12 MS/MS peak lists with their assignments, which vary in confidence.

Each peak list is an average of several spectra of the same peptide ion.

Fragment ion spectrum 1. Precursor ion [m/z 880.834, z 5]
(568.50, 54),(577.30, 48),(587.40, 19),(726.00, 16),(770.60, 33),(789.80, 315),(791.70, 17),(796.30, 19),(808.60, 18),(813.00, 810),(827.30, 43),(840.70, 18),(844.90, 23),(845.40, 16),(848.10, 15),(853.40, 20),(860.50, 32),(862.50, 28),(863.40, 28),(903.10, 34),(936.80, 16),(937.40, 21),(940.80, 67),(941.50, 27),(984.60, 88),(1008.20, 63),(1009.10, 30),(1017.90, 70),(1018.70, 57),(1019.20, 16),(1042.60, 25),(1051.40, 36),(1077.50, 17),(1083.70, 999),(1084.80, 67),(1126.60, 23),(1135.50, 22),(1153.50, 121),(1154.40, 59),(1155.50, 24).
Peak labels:
577.30	b11++
789.80	y22+++
862.50	b8-H2O
863.40	b8-NH3
937.40	b9
941.50	y8-H2O
984.60	y27+++
1042.60	y19++
1083.70	y30+++
1135.50	b11-H2O
1153.50	b11
1154.40	b11 isotope
Ranking:
1. AQVHVSEEGSEPEAMLQVLGPKPDLPQGTEDTAKEDAANRR, 0.90
Calculated monoisotopic mass: 4399.1350 Da; Intensity explained: 52%

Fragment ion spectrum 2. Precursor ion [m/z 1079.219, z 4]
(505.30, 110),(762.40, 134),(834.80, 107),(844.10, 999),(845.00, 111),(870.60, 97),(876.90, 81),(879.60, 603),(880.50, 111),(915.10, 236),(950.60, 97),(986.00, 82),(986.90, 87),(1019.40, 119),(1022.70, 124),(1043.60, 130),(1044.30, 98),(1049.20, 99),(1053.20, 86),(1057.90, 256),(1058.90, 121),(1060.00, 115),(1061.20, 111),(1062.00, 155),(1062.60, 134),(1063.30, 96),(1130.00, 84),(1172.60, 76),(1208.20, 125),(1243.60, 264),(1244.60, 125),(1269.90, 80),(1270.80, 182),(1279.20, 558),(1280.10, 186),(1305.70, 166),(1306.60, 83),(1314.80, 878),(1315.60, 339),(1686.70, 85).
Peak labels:
505.30	y5
762.40	y8
844.10	y19++ or b9
879.60	y20++
915.10	y21++
950.60	y22++
986.00	y23++
986.90	b22++
1019.40	y11
1022.70	b23++
1043.60	y24++
1057.90	b24++ or y37+++
1172.60	b27++
1208.20	b28++
1243.60	b29++
1279.20	b30++
1305.70	b31-H2O++
1314.80	b31++
1686.70	y19
Ranking:
1. EAGEGAEAEGATADGAKDEAAAAAGGDAAAAPGEQAGGAGAEGAEGGESR, 0.90
Calculated monoisotopic mass: 4312.8460 Da; Intensity explained: 66%

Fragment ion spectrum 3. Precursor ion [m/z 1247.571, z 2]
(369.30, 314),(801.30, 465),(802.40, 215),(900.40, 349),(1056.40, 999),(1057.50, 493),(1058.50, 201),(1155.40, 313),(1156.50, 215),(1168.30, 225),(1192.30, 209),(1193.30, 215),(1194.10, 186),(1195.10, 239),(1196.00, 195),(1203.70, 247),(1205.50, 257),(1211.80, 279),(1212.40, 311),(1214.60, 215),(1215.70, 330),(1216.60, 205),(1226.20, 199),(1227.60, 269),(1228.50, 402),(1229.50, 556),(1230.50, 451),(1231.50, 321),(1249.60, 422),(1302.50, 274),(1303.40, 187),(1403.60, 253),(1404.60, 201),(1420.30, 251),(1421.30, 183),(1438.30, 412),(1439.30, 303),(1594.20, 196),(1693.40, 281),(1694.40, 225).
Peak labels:
369.30	y3
801.30	y7
802.40	y7 isotope
900.40	y8
1056.40	y10
1057.50	y10 isotope
1155.40	y11
1156.50	y11 isotope
1192.30	b9
1302.50	y12
1303.40	y12 isotope
1403.60	y13
1404.60	y13 isotope
1420.30	b11-H2O
1421.30	b11-H2O isotope
1438.30	b11
1439.30	b11 isotope
1693.40	b14
1694.40	b14 isotope
Ranking:
1. FM[+15.9949]EYEM[+15.9949]DLTFVGVVGM[+15.9949]LDPPR, 0.90
Calculated monoisotopic mass: 2493.1266 Da; Intensity explained: 51%

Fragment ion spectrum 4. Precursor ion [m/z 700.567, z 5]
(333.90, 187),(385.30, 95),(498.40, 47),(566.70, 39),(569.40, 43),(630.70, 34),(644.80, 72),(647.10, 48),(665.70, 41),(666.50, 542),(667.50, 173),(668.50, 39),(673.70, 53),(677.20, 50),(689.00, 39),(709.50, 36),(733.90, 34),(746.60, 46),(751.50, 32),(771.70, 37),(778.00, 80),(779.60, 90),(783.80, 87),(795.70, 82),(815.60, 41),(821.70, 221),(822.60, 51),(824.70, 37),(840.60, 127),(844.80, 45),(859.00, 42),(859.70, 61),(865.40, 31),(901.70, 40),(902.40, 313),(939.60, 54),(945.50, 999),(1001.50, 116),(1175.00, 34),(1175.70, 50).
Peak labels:
333.90	y6++
385.30	y3
498.40	y4
569.40	y5
666.50	y6
667.50	y6 isotope
783.80	b20+++
795.70	y7
821.70	b21+++
840.60	y16-H2O++ or b22+++
901.70	b15++
902.40	b24+++
945.50	b25+++
1001.50	b27+++ or y27-NH3+++
Ranking:
1. FYGLHESDLDKVFHLPTTTFIGGQEPALPLR, 0.90
Calculated monoisotopic mass: 3497.7983 Da; Intensity explained: 72%

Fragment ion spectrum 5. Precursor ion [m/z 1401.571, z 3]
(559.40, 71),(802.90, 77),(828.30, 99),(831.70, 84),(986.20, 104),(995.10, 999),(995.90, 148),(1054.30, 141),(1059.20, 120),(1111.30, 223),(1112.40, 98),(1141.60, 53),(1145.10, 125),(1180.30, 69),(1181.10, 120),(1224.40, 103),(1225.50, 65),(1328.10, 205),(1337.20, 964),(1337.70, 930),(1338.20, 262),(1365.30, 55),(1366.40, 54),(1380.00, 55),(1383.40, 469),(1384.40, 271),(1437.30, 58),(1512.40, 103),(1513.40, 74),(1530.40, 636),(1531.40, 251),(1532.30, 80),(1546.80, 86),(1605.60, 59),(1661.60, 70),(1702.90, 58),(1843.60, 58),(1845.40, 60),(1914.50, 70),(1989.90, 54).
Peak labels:
802.90	y16++
828.30	y8
831.70	y17++
986.20	b28++
995.10	y20++
1054.30	y10
1059.20	y22++
1111.30	y11
1112.40	y11 isotope
1145.10	y24++
1180.30	y25++
1224.40	y12
1225.50	y12 isotope
1328.10	y28-H2O++
1337.20	y28++
1383.40	b22-H2O
1384.40	b22-H2O isotope
1437.30	y30++
1512.40	b23-H2O
1513.40	b23-H2O isotope
1530.40	b23
1531.40	b23 isotope
1546.80	b40++
1661.60	y17
1702.90	y37++
1843.60	b26
1845.40	y42++
1914.50	b27
Ranking:
1. GGGGGGGGGGGGGGGGGGGDMAEPSEAGDGAPDDGPPGELGPEGPDGPEEK, 0.90
Calculated monoisotopic mass: 4201.6911 Da; Intensity explained: 75%

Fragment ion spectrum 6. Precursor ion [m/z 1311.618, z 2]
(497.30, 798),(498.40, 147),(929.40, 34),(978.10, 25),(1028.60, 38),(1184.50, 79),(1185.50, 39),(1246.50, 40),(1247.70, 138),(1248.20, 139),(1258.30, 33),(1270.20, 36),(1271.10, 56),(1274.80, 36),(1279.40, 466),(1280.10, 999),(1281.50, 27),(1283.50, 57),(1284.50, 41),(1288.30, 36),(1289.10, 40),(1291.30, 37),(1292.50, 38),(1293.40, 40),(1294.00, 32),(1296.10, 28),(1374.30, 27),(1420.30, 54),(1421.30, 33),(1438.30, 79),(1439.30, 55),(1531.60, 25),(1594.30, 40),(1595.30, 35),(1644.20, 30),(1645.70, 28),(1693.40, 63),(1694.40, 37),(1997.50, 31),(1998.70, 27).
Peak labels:
497.30	y4
498.40	y4 isotope
929.40	y8
978.10	b7
1028.60	y9
1184.50	y11
1185.50	y11 isotope
1283.50	y12
1284.50	y12 isotope
1420.30	b11-H2O
1421.30	b11-H2O isotope
1438.30	b11
1439.30	b11 isotope
1531.60	y14
1594.30	b13
1595.30	b13 isotope
1693.40	b14
1694.40	b14 isotope
Ranking:
1. FM[+15.9949]EYEM[+15.9949]DLTFVGVVGM[+15.9949]LDPPRK, 0.90
Calculated monoisotopic mass: 2621.2216 Da; Intensity explained: 42%

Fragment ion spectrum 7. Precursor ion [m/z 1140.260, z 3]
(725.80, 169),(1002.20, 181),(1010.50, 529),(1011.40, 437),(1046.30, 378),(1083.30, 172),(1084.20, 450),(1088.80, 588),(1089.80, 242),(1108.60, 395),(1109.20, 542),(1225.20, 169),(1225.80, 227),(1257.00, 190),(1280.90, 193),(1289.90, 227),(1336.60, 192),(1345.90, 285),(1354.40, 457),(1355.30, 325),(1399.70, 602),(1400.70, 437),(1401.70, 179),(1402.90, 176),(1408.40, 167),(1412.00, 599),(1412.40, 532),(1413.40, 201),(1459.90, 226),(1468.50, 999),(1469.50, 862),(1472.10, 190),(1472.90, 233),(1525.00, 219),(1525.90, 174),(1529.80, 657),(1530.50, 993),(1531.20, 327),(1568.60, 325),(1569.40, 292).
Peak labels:
1010.50	y18++
1046.30	y27+++
1088.80	y19++ or y9
1225.20	y21++
1280.90	y22-H2O++
1289.90	y22++
1336.60	y11
1354.40	y23++
1399.70	b12
1400.70	b12 isotope
1412.00	y24++
1468.50	y25++
1472.10	b26++
1525.00	y26++
1529.80	b27++
1568.60	y27++
Ranking:
1. GIISILDEEC[+57.0215]LRPGEATDLTFLEKLEDTIK, 0.90
Calculated monoisotopic mass: 3417.7589 Da; Intensity explained: 46%

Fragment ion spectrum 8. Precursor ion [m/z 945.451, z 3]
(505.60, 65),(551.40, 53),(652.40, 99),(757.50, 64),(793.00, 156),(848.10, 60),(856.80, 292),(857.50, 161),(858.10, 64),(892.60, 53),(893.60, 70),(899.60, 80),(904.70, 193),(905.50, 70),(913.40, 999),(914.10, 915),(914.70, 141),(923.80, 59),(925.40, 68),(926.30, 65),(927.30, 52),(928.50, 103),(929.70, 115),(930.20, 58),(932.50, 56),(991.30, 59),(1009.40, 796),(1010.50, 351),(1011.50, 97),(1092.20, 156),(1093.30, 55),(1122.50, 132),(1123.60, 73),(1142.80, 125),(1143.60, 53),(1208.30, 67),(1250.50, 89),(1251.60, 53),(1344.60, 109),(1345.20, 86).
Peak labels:
652.40	y5 or y11-H2O++
757.50	b12++
793.00	b13++
856.80	b14++
904.70	b15-H2O++ or b15-NH3++
913.40	b15++
991.30	y8-H2O
1009.40	y8
1010.50	y8 isotope
1092.20	b18++
1122.50	y9
1123.60	y9 isotope
1142.80	b19++
1208.30	b20++
1250.50	y10
1251.60	y10 isotope
1344.60	b22++
Ranking:
1. DRDPEEIEWDDLAQLPFLTMC[+57.0215]IK, 0.90
Calculated monoisotopic mass: 2833.3303 Da; Intensity explained: 59%

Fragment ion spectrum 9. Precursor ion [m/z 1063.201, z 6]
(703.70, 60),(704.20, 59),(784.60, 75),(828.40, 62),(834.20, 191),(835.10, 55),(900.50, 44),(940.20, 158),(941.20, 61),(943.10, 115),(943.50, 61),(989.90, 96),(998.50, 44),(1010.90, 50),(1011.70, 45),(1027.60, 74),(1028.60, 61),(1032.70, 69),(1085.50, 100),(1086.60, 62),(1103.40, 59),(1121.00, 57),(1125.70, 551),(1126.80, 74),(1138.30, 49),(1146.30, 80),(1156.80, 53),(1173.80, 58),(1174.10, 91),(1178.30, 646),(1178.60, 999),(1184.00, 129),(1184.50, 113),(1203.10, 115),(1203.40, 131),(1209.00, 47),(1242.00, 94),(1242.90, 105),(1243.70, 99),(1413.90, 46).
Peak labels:
784.60	b14++
834.20	b15++
940.20	b17++
1085.50	y11
1086.60	y11 isotope
1184.00	y33+++
1184.50	b11-H2O
1242.90	b22++
Ranking:
1. ADIANLAEEFKDHLVPDPGC[+57.0215]QYDQVIEINLNELKPHINGPFTPDLAHPVADVGTVAEK, 0.60
2. anything else, 0.40

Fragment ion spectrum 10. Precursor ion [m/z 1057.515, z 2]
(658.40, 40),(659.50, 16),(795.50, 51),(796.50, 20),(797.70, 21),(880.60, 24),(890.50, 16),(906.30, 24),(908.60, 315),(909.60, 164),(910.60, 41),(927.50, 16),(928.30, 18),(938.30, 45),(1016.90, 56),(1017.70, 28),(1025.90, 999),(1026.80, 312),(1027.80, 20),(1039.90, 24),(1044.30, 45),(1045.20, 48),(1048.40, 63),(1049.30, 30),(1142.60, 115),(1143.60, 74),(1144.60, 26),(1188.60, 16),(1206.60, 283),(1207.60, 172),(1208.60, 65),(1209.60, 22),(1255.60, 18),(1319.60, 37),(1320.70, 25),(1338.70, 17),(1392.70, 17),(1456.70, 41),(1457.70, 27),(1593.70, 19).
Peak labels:
658.40	b6
659.50	b6 isotope
795.50	b7
796.50	b7 isotope
880.60	a8
890.50	b8-H2O
908.60	b8
909.60	b8 isotope
1188.60	y10-H2O
1206.60	y10
1207.60	y10 isotope
1319.60	y11
1338.70	b12
1456.70	y12
1457.70	y12 isotope
Ranking:
1. E[-18.0106]KPAIHHIPGFEM[+15.9949]HETSR, 0.90
Calculated monoisotopic mass: 2113.0163 Da; Intensity explained: 36%

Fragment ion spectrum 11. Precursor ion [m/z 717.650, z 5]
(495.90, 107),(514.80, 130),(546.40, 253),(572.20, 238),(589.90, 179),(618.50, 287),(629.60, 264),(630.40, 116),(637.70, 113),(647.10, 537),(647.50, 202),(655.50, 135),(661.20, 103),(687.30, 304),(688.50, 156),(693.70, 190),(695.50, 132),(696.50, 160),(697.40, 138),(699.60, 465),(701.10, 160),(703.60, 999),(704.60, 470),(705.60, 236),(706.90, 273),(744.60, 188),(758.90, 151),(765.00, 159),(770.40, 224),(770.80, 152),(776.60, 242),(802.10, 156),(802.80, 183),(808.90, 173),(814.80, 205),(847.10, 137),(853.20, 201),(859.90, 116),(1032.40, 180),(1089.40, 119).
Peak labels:
495.90	y8++
514.80	b9++
572.20	b10++
589.90	y10++
618.50	y11++
647.10	y12++
687.30	b12++
699.60	y19+++
814.80	y22+++
853.20	y23+++
859.90	b15++
1032.40	b18++
1089.40	b19++
Ranking:
1. GHEDEDDDDDDDDDDDDDNDGGSTENVHQAHR, 0.90
Calculated monoisotopic mass: 3583.2144 Da; Intensity explained: 34%

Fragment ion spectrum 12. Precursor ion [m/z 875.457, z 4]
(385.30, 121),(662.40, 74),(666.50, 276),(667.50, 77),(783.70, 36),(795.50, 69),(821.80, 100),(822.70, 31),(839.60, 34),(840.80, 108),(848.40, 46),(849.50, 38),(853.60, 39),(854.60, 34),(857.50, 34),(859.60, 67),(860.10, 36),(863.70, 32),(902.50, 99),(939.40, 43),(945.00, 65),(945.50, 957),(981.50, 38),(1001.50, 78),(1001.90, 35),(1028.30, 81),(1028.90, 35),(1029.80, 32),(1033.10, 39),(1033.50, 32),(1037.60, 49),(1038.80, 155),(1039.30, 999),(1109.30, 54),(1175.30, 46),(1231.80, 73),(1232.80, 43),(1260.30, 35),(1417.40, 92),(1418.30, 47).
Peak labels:
385.30	y3
666.50	y6
667.50	y6 isotope
795.50	y7
821.80	b21+++
840.80	b22+++ or y16-H2O++
902.50	b24+++
945.50	b25+++
1037.60	y10
1039.30	b28+++ or y19-H2O++
1175.30	b20++
1231.80	b21++
1260.30	b22++
1417.40	b25++
Ranking:
1. FYGLHESDLDKVFHLPTTTFIGGQEPALPLR, 0.90
Calculated monoisotopic mass: 3497.7983 Da; Intensity explained: 71%

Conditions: The sample originates from Rattus norvegicus. Fragmented using CID. Expect fragment mass errors of up to 0.5 m/z.